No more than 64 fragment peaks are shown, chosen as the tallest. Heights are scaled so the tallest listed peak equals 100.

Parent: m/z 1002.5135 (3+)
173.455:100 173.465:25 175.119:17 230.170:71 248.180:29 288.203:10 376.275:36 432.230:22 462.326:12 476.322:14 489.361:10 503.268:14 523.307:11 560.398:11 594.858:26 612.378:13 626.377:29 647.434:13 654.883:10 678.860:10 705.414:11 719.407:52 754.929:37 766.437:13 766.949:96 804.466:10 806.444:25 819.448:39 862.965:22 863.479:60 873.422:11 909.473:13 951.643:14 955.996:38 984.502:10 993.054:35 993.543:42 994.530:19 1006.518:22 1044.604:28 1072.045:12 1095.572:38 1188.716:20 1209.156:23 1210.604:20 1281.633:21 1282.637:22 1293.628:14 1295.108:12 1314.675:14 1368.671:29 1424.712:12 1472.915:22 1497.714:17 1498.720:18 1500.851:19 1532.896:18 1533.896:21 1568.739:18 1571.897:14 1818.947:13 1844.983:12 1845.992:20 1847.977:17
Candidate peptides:
1. (+229.16)-K(+229.16)GPPLGGGEGEAESADTMPFVMLTR	highly likely
PTMs: a TMT 6/10/11-plex tag on the N-terminus and a TMT 6/10/11-plex tag on K1; Chemical formula: C125[13C]8H215N31[15N]2O41S2; Theoretical neutral mass: 3004.5404 Da; Share of listed intensity explained: 44%; Bonds covered: 13 of 24; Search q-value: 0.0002; Protein's organism: Homo sapiens; Residues whose order the peaks leave open: K1-L5, G6-E9, F20-T24
Peak identities:
173.455 100 none
173.465 25 none
175.119 17 y1
230.170 71 whole tag
248.180 29 none
288.203 10 none
376.275 36 none
432.230 22 none
462.326 12 none
476.322 14 b5 2+
489.361 10 none
503.268 14 y4-NH3
523.307 11 none
560.398 11 none
594.858 26 none
612.378 13 none
626.377 29 b9 2+
647.434 13 none
654.883 10 b10 2+
678.860 10 none
705.414 11 none
719.407 52 b11 2+
754.929 37 b12 2+
766.437 13 y6
766.949 96 none
804.466 10 none
806.444 25 none
819.448 39 b13 2+
862.965 22 b14 2+
863.479 60 y7
873.422 11 none
909.473 13 none
951.643 14 b5
955.996 38 b16 2+
984.502 10 none
993.054 35 none
993.543 42 none
994.530 19 y8
1006.518 22 b17 2+
1044.604 28 none
1072.045 12 b18 2+
1095.572 38 y9
1188.716 20 none
1209.156 23 none
1210.604 20 y10
1281.633 21 y11
1282.637 22 y11 M+1
1293.628 14 none
1295.108 12 none
1314.675 14 none
1368.671 29 y12
1424.712 12 none
1472.915 22 none
1497.714 17 y13
1498.720 18 y13 M+1
1500.851 19 none
1532.896 18 none
1533.896 21 none
1568.739 18 y14
1571.897 14 none
1818.947 13 none
1844.983 12 none
1845.992 20 none
1847.977 17 none

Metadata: Sample from Homo sapiens. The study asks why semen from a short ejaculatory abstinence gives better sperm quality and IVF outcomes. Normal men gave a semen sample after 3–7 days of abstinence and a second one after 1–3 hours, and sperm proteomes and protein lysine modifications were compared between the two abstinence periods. Digestion was done with trypsin. How were the spectra acquired? On Orbitrap Fusion, using HCD.